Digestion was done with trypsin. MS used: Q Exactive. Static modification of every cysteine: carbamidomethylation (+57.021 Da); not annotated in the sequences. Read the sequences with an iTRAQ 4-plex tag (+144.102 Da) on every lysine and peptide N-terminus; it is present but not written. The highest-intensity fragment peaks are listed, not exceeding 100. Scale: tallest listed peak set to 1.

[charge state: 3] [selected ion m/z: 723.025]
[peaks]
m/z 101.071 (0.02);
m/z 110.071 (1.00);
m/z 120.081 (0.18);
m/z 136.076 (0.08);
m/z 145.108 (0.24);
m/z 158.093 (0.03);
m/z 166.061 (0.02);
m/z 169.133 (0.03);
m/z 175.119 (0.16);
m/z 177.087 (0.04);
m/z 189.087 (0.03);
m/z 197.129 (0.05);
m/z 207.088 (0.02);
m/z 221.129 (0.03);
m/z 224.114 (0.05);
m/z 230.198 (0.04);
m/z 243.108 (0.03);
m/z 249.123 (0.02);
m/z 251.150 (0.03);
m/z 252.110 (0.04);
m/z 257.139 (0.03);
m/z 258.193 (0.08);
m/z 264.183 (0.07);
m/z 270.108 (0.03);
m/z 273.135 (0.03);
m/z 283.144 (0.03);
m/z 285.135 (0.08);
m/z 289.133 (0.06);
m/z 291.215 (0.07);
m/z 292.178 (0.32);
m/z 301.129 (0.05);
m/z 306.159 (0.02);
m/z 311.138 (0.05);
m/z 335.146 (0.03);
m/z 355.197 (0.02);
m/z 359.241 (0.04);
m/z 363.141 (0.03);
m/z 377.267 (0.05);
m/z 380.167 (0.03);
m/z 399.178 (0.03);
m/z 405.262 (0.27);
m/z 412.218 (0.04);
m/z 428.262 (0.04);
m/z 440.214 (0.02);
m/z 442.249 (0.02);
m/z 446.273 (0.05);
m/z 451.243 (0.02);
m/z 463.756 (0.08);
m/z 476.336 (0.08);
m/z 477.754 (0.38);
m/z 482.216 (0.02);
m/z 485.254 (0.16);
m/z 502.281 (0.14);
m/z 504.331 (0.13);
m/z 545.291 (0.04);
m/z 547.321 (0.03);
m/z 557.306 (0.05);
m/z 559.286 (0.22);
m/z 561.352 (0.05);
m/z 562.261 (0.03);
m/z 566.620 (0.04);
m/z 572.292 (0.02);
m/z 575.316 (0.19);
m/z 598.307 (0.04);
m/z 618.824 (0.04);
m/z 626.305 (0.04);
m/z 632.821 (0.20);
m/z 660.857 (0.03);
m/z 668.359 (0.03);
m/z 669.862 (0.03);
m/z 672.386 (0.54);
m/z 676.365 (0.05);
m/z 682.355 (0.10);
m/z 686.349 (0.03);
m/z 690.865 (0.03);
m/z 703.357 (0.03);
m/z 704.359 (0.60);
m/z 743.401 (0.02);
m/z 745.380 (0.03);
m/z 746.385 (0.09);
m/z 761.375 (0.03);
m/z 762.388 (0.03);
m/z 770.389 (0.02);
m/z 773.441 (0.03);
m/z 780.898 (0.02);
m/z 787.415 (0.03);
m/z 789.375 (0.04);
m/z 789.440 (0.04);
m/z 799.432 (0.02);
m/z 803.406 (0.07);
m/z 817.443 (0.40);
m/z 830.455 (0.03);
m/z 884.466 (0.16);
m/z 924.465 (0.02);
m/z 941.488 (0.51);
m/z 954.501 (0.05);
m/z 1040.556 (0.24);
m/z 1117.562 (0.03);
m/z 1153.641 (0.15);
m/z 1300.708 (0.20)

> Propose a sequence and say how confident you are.
1) ITSEELHYFVQNHFTSA (prob. 99%)

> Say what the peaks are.
177.087: y2
562.261: y5
258.193: b1
359.241: b2
446.273: b3
575.316: b4
704.359: b5
817.443: b6
954.501: b7
477.754: b7++
1117.562: b8
559.286: b8++
632.821: b9++
682.355: b10++
746.385: b11++
803.406: b12++
428.262: b3-H2O
557.306: b4-H2O
686.349: b5-H2O
799.432: b6-H2O
230.198: a1
547.321: a4
676.365: a5
189.087: internal TS
221.129: internal FT-CO
224.114: internal NH-CO
243.108: internal QN
249.123: internal FT
251.150: internal LH
252.110: internal NH
257.139: internal HF-CO
273.135: internal HY-CO
283.144: internal YF-CO
285.135: internal HF
301.129: internal HY
311.138: internal YF
380.167: internal QNH
399.178: internal NHF
101.071: Q immonium
110.071: H immonium
120.081: F immonium
136.076: Y immonium
145.108: cleaved tag

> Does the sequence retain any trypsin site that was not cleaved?
It has none.